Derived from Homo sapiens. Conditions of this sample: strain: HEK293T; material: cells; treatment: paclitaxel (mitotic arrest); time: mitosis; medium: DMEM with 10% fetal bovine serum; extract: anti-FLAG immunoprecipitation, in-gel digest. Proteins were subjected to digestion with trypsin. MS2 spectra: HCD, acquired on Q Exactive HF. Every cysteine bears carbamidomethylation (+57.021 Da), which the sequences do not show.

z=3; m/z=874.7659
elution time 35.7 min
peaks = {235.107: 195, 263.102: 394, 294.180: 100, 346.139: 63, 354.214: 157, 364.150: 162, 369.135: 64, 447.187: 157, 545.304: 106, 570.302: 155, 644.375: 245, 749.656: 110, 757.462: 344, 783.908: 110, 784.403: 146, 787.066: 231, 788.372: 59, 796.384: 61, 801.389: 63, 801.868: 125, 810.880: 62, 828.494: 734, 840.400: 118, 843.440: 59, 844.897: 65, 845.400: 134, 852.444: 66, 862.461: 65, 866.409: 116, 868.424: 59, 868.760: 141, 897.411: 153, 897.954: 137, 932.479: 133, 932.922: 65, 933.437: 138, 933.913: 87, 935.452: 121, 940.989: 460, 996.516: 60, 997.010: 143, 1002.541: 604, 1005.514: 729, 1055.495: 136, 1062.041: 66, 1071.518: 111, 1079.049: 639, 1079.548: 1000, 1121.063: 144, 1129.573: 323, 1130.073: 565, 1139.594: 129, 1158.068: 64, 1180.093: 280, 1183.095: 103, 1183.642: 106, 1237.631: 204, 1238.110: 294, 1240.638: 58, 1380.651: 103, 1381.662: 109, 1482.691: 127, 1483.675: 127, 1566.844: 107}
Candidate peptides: {"FDTTFESARPTQT(fo)HM(ox)ALVQLER": "possible", "FDTTFESARPT(fo)QTHM(ox)ALVQLER": "unlikely"}
Precursor neutral mass: 2621.276 Da
Assignments, taking the likeliest candidate: 545.304 [y4]; 644.375 [y5]; 757.462 [y6]; 828.494 [y7]; 784.403 [y13++]; 862.461 [y14++]; 897.954 [y15++]; 1079.548 [y18++]; 1130.073 [y19++]; 1238.110 [y21++]; 263.102 [b2]; 364.150 [b3]; 1055.495 [b9]; 1381.662 [b12]; 932.479 [y16-H2O++]; 997.010 [y17-H2O++]; 1121.063 [y19-H2O++]; 346.139 [b3-H2O]; 447.187 [b4-H2O]; 235.107 [a2]; 868.760 [precursor-H2O+++]